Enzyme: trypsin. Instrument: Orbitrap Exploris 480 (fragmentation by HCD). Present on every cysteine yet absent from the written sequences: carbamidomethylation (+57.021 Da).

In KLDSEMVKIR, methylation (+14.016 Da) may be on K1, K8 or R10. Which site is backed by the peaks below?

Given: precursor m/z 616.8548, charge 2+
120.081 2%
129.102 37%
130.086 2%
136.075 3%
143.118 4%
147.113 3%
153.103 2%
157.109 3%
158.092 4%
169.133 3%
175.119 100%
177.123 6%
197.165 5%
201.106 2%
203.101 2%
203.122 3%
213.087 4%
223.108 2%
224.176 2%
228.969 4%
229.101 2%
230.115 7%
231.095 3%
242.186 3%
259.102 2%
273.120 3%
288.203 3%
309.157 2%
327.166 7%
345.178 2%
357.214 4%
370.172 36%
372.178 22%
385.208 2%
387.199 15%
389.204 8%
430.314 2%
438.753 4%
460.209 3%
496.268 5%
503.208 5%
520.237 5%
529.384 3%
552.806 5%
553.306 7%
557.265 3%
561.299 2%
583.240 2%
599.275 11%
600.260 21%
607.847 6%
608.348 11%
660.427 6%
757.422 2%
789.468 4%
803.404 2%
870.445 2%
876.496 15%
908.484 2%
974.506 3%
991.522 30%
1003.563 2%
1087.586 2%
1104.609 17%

A fit to y1 at 175.119 and y2 at 288.203 is obtained with K8 and not with R10. The signal assigned to y7 at 876.496, y8 at 991.522 and y9 at 1104.609 is compatible with K8 and not with K1. Site: K8. Peptide: KLDSEMVK(+14.02)IR.

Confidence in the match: 0.90
Peak labels:
y1	175.119
y2	288.203
y3	430.314
y4	529.384
y5	660.427
y6	789.468
y7	876.496
y7(2+)	438.753
y8	991.522
y8(2+)	496.268
y9	1104.609
y9(2+)	552.806
b2	242.186
b3	357.214
b7	803.404
y1-H2O	157.109
y1-NH3	158.092
y8-NH3	974.506
y9-NH3	1087.586
b2-H2O	224.176
parent-H2O(2+)	607.847
parent-NH3(2+)	608.348
y9(2+) M+1	553.306